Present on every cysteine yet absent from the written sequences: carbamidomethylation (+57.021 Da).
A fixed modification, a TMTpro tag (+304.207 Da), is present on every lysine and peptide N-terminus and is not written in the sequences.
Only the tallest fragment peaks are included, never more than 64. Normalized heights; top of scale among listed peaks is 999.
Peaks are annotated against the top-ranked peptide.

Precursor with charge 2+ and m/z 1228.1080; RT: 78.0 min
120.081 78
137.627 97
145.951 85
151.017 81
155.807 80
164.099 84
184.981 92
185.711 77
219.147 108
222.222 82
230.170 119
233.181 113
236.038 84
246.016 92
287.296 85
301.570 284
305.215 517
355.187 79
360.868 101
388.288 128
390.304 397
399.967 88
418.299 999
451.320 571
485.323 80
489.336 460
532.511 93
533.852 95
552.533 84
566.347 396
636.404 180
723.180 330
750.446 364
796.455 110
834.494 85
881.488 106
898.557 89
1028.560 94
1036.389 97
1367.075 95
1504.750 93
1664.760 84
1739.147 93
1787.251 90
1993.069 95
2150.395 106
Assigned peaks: 451.320: y1 +K, 566.347: y2 +D, 796.455: y4 +MV, 418.299: b1 +I, 489.336: b2 +A, 636.404: b3 +F, 750.446: b4 +N, 881.488: b5 +M, 1028.560: b6 +F, 390.304: a1, 120.081: immonium F, 305.215: intact tag
Best match: IAFNMFDTDGNEMVDK, probability 0.99
Chemical formula: C95[13C]14H169N21[15N]4O34S2; Matched intensity: 54%; Bonds covered: 9 of 15; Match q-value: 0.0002; Order not shown by the fragments: D7-E12, M13-V14

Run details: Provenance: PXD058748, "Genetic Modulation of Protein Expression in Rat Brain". The sample was prepared from Rattus norvegicus. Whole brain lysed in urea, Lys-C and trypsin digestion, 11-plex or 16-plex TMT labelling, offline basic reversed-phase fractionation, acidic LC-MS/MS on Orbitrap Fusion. The sample: material: whole brain. Digestion protease: trypsin. Instrument used: Orbitrap Fusion. Fragmentation used: HCD.